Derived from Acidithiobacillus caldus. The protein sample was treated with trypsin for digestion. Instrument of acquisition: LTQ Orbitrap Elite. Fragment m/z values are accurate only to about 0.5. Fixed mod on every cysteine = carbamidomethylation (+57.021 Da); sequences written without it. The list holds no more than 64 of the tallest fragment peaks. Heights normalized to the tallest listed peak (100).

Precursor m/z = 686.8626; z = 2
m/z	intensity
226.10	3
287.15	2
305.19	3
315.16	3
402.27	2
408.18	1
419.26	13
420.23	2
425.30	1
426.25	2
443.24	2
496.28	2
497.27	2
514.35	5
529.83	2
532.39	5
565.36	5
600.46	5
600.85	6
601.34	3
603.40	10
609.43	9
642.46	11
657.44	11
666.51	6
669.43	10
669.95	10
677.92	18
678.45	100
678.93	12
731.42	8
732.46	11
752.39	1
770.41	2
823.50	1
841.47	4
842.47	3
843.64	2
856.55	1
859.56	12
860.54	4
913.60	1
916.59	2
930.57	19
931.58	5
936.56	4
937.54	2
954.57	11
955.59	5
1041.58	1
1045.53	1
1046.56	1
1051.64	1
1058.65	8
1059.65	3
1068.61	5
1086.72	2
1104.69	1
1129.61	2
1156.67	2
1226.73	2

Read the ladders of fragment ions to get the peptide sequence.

The precursor m/z of 686.8626 at charge 2+ translates to a neutral mass of 1371.711 Da.

Reading from the C-terminal end, the y series starts at water plus a proton (19.018):
y(n) 305.19: +286.17 = a stretch of undetermined residues
y(n) 419.26: +114.07 = N
y(n) 532.39: +113.13 = L/I
y(n) 603.40: +71.01 = A
y(n) 731.42: +128.02 = K/Q
y(n) 859.56: +128.14 = K/Q
y(n) 930.57: +71.01 = A
y(n) 1058.65: +128.08 = K/Q
y(n) 1129.61: +70.96 = A
Between the last y ion and the whole peptide (MH+): 243.11 = a mass that would fit D + K/Q, or E + N, or G + W, or R + S

b ladder, read from the N-terminal end, beginning with a proton (1.007):
b(n) 315.16: +314.15 = a mass that would fit K/Q + W
b(n) 642.46: +327.30 = a stretch of undetermined residues
b(n) 770.41: +127.95 = K/Q
b(n) 841.47: +71.06 = A
b(n) 954.57: +113.10 = L/I
b(n) 1068.61: +114.04 = N
b(n) 1226.73: +158.12 = a mass that would fit A + S, or G + T
Between the last b ion and the whole peptide (MH+ - H2O): 127.98 = K/Q

These steps get as far as (243.11 Da)A(K/Q)A(K/Q)(K/Q)ALN(158.12 Da)(K/Q), leaving the gaps open. L is written for L/I.

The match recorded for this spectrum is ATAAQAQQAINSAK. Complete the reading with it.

ATA accounts for the 243.11 gap (calc. 243.122).
SA accounts for the 158.12 gap (calc. 158.069).
Whole peptide: calculated 1371.711 Da, measured 1371.711.

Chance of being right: 99%
Matched peaks:
- 930.57: y9
- 677.92: p-H2O^2+
- 419.26: y4
- 859.56: y8
- 954.57: b10
- 642.46: b7
- 603.40: y6
- 731.42: y7
- 1058.65: y10
- 600.85: y12^2+
- 955.59: b10 M+1
- 532.39: y5
- 931.58: y9 M+1
- 1068.61: b11
- 565.36: y11^2+
- 841.47: b9
- 936.56: b10-H2O
- 860.54: y8 M+1
- 1059.65: y10 M+1
- 315.16: b4
- 305.19: y3
- 226.10: b3-H2O
- 770.41: b8
- 1129.61: y11
- 402.27: y4-NH3
- 426.25: b5-NH3
- 420.23: y4 M+1
- 1226.73: b13
- 752.39: b8-H2O
- 425.30: b5-H2O
- 823.50: b9-H2O